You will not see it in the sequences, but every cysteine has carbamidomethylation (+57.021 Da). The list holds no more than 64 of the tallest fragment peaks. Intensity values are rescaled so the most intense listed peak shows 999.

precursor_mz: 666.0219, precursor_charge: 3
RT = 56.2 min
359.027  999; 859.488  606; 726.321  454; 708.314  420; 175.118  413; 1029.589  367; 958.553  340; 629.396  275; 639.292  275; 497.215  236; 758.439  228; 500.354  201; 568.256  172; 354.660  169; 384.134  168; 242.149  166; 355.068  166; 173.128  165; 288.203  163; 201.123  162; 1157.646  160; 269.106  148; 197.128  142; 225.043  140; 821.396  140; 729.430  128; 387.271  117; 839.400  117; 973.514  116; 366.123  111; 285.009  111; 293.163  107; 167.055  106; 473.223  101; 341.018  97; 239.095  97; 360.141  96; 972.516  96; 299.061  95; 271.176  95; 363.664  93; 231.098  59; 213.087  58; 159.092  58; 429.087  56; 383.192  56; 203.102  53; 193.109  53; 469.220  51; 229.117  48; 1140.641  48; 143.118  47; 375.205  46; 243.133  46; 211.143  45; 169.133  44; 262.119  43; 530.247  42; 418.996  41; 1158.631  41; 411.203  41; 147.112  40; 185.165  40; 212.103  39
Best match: HMDIAASIQAVTEEIVLR
Confidence: possible, 50%
Alternative assignments: HMDLAASIQAVTEEIVLR [possible, 50%]
Neutral mass: 1995.044 Da
Peak labels under the best match: internal SI-CO 173.128, y(1) 175.118, internal SI 201.123, internal TE-CO 203.102, internal TE-H2O 213.087, internal DI 229.117, internal TE 231.098, internal IQ 242.149, internal EI 243.133, b(2) 269.106, y(2)-NH3 271.176, y(2) 288.203, b(7)-H2O 2+ 354.660, internal TEE 360.141, b(7) 2+ 363.664, b(3)-H2O 366.123, b(3) 384.134, y(3) 387.271, b(8)-H2O 2+ 411.203, a(4) 469.220, internal TEEI 473.223, b(4) 497.215, y(4) 500.354, b(5) 568.256, y(5) 629.396, b(6) 639.292, b(7)-H2O 708.314, b(7) 726.321, y(6) 758.439, b(8)-H2O 821.396, b(8) 839.400, y(7) 859.488, y(8) 958.553, y(9) 1029.589, y(10) 1157.646

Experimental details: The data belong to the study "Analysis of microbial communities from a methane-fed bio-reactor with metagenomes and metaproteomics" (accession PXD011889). Proteins were digested with trypsin. MS instrument: Q Exactive Plus | fragmentation: HCD.